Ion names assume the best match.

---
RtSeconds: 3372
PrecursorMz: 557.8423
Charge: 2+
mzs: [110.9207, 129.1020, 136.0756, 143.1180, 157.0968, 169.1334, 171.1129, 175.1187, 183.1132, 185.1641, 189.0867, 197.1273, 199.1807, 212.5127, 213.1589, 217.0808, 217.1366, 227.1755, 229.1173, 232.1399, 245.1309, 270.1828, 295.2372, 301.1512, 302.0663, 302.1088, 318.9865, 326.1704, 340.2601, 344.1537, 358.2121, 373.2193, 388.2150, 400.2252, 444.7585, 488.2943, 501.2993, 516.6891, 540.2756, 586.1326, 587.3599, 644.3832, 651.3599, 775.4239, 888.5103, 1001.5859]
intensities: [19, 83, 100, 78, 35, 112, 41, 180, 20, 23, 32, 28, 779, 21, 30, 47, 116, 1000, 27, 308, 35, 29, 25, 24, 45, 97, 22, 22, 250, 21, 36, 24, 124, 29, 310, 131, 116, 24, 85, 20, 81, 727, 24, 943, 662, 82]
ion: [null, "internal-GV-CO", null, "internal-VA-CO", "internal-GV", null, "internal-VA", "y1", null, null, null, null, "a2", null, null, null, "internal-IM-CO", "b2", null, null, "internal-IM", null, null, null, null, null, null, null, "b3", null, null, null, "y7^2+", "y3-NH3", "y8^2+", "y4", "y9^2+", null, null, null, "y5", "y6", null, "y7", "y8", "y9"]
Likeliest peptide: ILIMGVANKR
Estimated probability: 0.99
Modified residues: none
Calculated mass: 1113.6692 Da
Share of listed intensity explained: 82%
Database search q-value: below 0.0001
Precursor neutral mass: 1113.670 Da

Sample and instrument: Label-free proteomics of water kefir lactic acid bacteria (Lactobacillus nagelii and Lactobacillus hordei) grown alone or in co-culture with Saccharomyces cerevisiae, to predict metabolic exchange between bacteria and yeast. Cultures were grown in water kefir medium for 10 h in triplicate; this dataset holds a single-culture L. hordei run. The sample: organism: Liquorilactobacillus hordei; strain: TMW 1.1822; material: whole culture cells; treatment: none (single culture); time: 10 hour; medium: water kefir medium. Digestion was done with trypsin. Recorded with HCD fragmentation (instrument: Q Exactive HF).